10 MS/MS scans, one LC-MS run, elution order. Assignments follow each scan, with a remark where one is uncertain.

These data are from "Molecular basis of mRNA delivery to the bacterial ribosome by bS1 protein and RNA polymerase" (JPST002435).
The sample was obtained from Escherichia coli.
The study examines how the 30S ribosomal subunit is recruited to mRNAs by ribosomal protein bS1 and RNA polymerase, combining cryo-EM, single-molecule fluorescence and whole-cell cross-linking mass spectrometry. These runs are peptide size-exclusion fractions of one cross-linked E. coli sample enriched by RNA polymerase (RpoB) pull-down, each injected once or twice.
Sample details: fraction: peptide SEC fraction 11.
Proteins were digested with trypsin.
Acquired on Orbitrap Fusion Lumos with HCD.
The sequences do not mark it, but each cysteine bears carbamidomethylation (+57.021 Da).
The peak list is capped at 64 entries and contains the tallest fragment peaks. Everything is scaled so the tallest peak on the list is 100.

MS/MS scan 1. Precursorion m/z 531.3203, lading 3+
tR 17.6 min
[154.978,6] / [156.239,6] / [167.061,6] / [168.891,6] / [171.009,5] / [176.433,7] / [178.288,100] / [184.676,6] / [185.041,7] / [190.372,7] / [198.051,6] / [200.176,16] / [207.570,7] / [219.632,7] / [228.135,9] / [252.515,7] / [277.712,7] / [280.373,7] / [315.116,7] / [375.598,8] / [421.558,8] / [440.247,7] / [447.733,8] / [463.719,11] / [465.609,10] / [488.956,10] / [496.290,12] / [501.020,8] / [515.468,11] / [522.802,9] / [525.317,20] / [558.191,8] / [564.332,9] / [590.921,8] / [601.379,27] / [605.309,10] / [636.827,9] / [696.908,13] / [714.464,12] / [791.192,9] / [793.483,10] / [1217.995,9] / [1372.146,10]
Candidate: KAHKPGSATIALNKR - 90%
Error: +4.6 ppm; Protein's organism: Escherichia coli; Order not fixed by the main ion series: K1-A2, H3-K4, P5-T9, A11-R15
Fragment annotation:
601.38: y(5)
714.46: y(6)
564.33: y(11)^2
696.91: y(13)^2
496.29: b(10)^2
522.80: b(11)-H2O^2
525.32: p-H2O^3

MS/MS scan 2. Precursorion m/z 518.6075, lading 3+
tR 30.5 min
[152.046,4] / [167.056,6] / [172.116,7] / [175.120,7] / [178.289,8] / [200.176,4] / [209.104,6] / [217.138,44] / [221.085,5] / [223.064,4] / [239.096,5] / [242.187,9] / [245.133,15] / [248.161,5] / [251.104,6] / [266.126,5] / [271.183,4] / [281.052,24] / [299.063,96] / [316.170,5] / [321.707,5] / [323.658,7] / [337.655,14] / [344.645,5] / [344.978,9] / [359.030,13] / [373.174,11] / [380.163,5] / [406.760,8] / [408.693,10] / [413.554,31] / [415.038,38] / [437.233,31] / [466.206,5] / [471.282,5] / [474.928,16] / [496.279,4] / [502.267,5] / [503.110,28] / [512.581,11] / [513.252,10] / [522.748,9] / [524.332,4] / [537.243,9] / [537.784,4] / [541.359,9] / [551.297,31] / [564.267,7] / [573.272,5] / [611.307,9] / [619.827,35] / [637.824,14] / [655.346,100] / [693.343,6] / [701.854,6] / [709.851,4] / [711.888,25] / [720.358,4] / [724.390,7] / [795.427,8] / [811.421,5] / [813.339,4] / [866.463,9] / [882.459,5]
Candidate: MLAHCEAVTPIRR - 99%
Error: +2.6 ppm; Protein's organism: Escherichia coli; Order not fixed by the main ion series: P10-R12
Fragment annotation:
175.12: y(1)
541.36: y(4)
271.18: y(4)^2
321.71: y(5)^2
406.76: y(7)^2
471.28: y(8)^2
551.30: y(9)^2
619.83: y(10)^2
413.55: y(10)^3
655.35: y(11)^2
437.23: y(11)^3
711.89: y(12)^2
474.93: y(12)^3
245.13: b(2)
316.17: b(3)
813.34: b(7)
524.33: y(4)-NH3
217.14: a(2)

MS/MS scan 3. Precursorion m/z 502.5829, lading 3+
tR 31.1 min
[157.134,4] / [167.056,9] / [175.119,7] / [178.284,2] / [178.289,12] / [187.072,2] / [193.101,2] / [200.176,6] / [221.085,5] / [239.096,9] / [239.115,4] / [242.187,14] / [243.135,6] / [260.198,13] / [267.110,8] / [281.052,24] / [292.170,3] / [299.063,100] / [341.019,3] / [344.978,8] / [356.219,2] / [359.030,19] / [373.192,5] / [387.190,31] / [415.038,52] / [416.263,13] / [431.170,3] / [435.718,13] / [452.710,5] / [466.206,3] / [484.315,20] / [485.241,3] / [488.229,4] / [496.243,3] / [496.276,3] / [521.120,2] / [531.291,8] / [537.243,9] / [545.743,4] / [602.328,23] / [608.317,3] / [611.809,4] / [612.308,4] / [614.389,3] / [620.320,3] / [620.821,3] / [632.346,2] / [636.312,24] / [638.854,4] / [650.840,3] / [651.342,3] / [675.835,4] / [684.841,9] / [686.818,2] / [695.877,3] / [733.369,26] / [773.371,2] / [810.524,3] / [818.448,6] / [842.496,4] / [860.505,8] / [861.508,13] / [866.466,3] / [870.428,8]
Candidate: HEQAAVHMADGLAR - 99%
Error: +4.2 ppm; Protein's organism: Escherichia coli; Order not fixed by the main ion series: Q3-A4, G11-A13
Fragment annotation:
175.12: y(1)
416.26: y(4)
531.29: y(5)
602.33: y(6)
733.37: y(7)
870.43: y(8)
435.72: y(8)^2
620.32: y(12)^2
684.84: y(13)^2
267.11: b(2)
466.21: b(4)
537.24: b(5)
636.31: b(6)
773.37: b(7)
387.19: b(7)^2
452.71: b(8)^2
488.23: b(9)^2
545.74: b(10)^2
611.81: y(12)-NH3^2
675.84: y(13)-H2O^2
239.12: a(2)
608.32: a(6)
612.31: y(12)-NH3^2 isotope
620.82: y(12)^2 isotope

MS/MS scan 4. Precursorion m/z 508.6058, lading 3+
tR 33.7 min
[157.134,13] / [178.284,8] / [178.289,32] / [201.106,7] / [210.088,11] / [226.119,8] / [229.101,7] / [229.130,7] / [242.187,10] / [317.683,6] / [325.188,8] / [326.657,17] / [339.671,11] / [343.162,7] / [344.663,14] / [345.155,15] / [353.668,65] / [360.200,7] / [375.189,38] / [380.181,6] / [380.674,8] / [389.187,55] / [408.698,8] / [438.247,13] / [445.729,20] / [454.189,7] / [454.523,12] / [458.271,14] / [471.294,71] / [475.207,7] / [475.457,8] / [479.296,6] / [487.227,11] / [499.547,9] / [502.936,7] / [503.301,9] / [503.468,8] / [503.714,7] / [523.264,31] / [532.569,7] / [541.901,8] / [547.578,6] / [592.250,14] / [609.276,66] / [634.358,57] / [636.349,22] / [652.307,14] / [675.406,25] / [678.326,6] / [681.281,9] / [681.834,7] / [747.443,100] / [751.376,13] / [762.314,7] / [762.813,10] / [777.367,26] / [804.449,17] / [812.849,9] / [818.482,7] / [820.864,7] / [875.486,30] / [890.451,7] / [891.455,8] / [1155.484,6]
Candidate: QTHAGNPALYPQVK - 90%
Error: +4.2 ppm; Protein's organism: Escherichia coli; Order not fixed by the main ion series: Q1-N6, P11-K14
Fragment annotation:
471.29: y(4)
634.36: y(5)
317.68: y(5)^2
747.44: y(6)
818.48: y(7)
458.27: y(8)^2
609.28: b(6)
353.67: b(7)^2
777.37: b(8)
389.19: b(8)^2
890.45: b(9)
445.73: b(9)^2
592.25: b(6)-NH3
344.66: b(7)-H2O^2
345.16: b(7)-NH3^2
380.18: b(8)-H2O^2
380.67: b(8)-NH3^2
226.12: int. PQ
325.19: int. PQV
891.46: b(9) isotope

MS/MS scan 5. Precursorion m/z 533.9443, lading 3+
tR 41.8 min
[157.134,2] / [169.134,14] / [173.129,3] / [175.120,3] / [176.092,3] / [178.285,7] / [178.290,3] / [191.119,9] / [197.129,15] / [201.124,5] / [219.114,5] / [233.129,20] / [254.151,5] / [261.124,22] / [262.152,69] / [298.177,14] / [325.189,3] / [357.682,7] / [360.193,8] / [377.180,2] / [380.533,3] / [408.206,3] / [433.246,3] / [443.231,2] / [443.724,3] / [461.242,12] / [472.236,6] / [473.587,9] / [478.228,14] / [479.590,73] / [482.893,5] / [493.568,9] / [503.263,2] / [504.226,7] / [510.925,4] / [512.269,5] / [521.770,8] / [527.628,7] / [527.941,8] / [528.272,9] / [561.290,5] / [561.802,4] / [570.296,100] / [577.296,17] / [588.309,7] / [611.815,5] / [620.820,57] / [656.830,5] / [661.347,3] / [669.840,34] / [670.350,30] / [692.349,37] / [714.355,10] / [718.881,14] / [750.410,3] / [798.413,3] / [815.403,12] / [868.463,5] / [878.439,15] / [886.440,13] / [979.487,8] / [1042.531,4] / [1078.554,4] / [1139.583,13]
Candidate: YPVTPGVATHVTDSR - 99%
Error: +3.6 ppm; Protein's organism: Escherichia coli; Order not fixed by the main ion series: G6-V7
Fragment annotation:
175.12: y(1)
262.15: y(2)
377.18: y(3)
478.23: y(4)
577.30: y(5)
714.36: y(6)
357.68: y(6)^2
815.40: y(7)
408.21: y(7)^2
886.44: y(8)
443.72: y(8)^2
1042.53: y(10)
521.77: y(10)^2
1139.58: y(11)
570.30: y(11)^2
620.82: y(12)^2
670.35: y(13)^2
718.88: y(14)^2
479.59: y(14)^3
261.12: b(2)
360.19: b(3)
461.24: b(4)
512.27: b(10)^2
561.80: b(11)^2
669.84: b(13)^2
561.29: y(11)-H2O^2
611.82: y(12)-H2O^2
661.35: y(13)-H2O^2
443.23: b(4)-H2O
868.46: b(9)-H2O
503.26: b(10)-H2O^2
233.13: a(2)
433.25: a(4)
527.94: p-H2O^3
528.27: p-NH3^3
169.13: int. PV-CO
173.13: int. VT-CO
197.13: int. PV
201.12: int. VT
254.15: int. PGV
298.18: int. PVT
325.19: int. PGVA

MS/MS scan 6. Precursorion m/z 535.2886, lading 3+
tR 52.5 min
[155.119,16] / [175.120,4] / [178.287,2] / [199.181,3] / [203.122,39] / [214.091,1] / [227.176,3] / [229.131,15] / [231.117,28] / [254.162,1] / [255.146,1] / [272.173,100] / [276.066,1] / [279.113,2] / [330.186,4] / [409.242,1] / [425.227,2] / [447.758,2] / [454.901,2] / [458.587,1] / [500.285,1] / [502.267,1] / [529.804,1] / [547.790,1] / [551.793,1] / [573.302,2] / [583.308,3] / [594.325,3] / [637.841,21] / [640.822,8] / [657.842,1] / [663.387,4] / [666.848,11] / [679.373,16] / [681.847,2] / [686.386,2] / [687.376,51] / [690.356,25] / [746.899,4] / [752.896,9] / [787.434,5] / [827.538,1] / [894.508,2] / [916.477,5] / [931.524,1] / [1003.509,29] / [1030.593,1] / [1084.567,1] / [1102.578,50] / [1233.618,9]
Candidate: VMVSETLSTIRDPR - 98%
Error: +2.5 ppm; Protein's organism: Escherichia coli; Order not fixed by the main ion series: T6-D12
Fragment annotation:
175.12: y(1)
272.17: y(2)
529.80: y(9)^2
594.33: y(10)^2
637.84: y(11)^2
687.38: y(12)^2
458.59: y(12)^3
752.90: y(13)^2
502.27: y(13)^3
231.12: b(2)
330.19: b(3)
666.85: b(12)^2
254.16: y(2)-H2O
255.15: y(2)-NH3
657.84: b(12)-H2O^2
203.12: a(2)

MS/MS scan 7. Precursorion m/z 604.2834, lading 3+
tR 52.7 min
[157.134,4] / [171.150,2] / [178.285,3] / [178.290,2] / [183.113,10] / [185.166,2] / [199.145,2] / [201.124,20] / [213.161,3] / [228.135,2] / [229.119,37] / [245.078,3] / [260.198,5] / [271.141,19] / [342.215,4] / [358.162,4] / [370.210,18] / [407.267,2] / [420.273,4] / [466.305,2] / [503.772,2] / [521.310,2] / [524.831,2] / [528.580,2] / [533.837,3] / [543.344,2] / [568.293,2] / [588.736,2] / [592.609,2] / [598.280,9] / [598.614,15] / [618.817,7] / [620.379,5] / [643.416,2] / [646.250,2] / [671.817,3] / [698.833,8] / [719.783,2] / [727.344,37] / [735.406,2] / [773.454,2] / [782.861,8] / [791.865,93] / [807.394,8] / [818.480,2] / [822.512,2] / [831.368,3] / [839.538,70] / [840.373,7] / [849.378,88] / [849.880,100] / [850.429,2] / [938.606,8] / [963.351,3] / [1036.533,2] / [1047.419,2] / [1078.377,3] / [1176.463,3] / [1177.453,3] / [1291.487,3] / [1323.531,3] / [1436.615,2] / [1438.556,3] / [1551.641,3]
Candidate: LDEGCTERDDVNFLK - 99%
Error: +4.4 ppm; Protein's organism: Escherichia coli; Order not fixed by the main ion series: L14-K15
Fragment annotation:
260.20: y(2)
407.27: y(3)
521.31: y(4)
620.38: y(5)
735.41: y(6)
850.43: y(7)
503.77: y(8)^2
568.29: y(9)^2
618.82: y(10)^2
698.83: y(11)^2
727.34: y(12)^2
791.87: y(13)^2
849.38: y(14)^2
229.12: b(2)
358.16: b(3)
1551.64: b(13)
782.86: y(13)-H2O^2
840.37: y(14)-H2O^2
201.12: a(2)
598.28: p-H2O^3
245.08: int. DE
598.61: p-H2O^3 isotope
849.88: y(14)^2 isotope

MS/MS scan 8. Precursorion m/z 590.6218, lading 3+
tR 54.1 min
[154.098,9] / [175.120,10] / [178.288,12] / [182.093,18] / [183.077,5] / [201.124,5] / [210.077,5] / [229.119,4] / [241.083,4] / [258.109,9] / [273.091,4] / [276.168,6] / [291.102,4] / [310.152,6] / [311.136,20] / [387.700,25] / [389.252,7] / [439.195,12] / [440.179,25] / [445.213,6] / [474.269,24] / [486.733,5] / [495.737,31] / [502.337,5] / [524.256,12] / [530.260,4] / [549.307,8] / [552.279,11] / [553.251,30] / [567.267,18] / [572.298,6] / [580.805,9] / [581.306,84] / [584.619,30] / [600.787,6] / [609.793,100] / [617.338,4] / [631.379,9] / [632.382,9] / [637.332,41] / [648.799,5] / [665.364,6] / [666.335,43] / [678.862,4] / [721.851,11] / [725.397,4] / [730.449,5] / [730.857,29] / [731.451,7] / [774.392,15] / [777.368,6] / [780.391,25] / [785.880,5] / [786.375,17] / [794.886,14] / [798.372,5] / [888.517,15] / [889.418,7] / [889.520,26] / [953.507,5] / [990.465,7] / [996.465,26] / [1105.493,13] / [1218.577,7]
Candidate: [-17.0265]-QAQEILNTDHYGLER - 98%
Error: +3.1 ppm; Protein's organism: Escherichia coli; Order not fixed by the main ion series: Q1-A2, I5-N7, G12-E14
Fragment annotation:
175.12: y(1)
474.27: y(4)
637.33: y(5)
774.39: y(6)
387.70: y(6)^2
889.42: y(7)
445.21: y(7)^2
990.47: y(8)
495.74: y(8)^2
183.08: b(2)
311.14: b(3)
440.18: b(4)
780.39: b(7)
996.47: b(9)
567.27: b(10)^2
648.80: b(11)^2
798.37: b(14)^2
486.73: y(8)-H2O^2
600.79: y(10)-NH3^2
721.85: y(12)-NH3^2
785.88: y(13)-NH3^2
584.62: p-H2O^3
258.11: int. QE

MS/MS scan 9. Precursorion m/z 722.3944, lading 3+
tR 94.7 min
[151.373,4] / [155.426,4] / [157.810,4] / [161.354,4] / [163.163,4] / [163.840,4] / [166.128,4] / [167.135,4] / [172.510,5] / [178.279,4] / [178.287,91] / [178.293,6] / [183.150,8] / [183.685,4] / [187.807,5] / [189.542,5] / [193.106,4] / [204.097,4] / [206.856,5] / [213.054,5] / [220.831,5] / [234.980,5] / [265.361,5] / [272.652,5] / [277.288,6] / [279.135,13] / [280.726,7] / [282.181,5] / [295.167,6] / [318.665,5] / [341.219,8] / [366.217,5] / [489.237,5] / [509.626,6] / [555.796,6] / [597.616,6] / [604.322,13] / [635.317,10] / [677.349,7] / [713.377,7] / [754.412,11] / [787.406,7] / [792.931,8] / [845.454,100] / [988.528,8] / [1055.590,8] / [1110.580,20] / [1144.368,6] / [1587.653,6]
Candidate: EAQQLLALENPLPLPAYER - 60%
Fragment annotation:
635.32: y(5)
845.45: y(7)
1055.59: y(9)
754.41: b(7)
1110.58: b(10)
282.18: int. LPA

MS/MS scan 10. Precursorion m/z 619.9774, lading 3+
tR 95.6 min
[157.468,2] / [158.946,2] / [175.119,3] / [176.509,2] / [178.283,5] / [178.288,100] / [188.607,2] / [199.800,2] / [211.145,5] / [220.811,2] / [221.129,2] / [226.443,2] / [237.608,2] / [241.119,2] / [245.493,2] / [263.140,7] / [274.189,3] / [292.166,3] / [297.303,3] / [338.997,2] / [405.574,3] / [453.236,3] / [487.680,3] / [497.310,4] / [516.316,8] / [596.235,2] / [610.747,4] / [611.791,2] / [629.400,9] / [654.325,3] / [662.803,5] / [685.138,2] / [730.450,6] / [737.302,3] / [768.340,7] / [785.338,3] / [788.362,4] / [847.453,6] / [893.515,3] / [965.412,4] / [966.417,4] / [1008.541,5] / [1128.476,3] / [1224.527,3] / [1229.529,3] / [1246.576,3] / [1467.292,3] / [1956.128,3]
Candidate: FTTEEEIDYTIELVR - 99%
Error: +3.2 ppm; Protein's organism: Escherichia coli; Order not fixed by the main ion series: F1-E6, E12-L13
Fragment annotation:
175.12: y(1)
274.19: y(2)
516.32: y(4)
629.40: y(5)
730.45: y(6)
893.52: y(7)
1008.54: y(8)
737.30: b(6)
965.41: b(8)
1128.48: b(9)
1229.53: b(10)
221.13: a(2)
966.42: b(8) isotope